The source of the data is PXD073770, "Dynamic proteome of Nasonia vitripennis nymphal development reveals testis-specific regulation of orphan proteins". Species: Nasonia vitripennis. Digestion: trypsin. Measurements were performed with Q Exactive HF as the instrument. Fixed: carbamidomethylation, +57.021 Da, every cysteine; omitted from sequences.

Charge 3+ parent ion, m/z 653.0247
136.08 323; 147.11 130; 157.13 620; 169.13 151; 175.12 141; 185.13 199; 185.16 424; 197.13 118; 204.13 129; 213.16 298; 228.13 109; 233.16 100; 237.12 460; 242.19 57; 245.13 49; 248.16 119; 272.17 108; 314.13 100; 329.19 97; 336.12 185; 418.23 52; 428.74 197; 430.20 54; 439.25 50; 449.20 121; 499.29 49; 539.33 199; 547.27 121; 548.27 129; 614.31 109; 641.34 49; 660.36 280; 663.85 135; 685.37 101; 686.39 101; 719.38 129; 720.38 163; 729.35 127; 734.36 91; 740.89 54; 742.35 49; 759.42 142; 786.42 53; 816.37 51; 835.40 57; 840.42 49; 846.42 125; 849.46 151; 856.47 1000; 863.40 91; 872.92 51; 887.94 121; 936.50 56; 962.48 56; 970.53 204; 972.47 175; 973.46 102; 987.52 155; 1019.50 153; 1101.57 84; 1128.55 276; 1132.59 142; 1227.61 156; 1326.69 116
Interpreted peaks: 856.47 -> y8; 660.36 -> y6; 970.53 -> b9; 428.74 -> y8^2; 987.52 -> y9; 759.42 -> y7; 147.11 -> y1; 204.13 -> y2; 547.27 -> y5; 1101.57 -> b10; 242.19 -> b2; 430.20 -> internal PFGQ; 418.23 -> y4; 439.25 -> internal PVLE
Best hit: IKPTTPFGQMPVLEVDGK
Est. probability: 0.90
Competing matches: nothing close
Theoretical neutral mass: 1956.0390 Da
Intensity explained: 27%
Cleavages seen: 9 of 17
Protein: glutathione transferase (100115470, A0A7M7TEH3)
Precursor neutral mass: 1956.052 Da
Order taken from the database: I1-K2, P3-Q9, V15-D16
Further peaks fit a co-eluting peptide: ALGDYLVVGVHTDEEITK, charge 3, m/z 653.67; its peaks: 185.13 -> b2; 248.16 -> y2; 734.36 -> y6; 835.40 -> y7; 1128.55 -> y10; 1227.61 -> y11; 1326.69 -> y12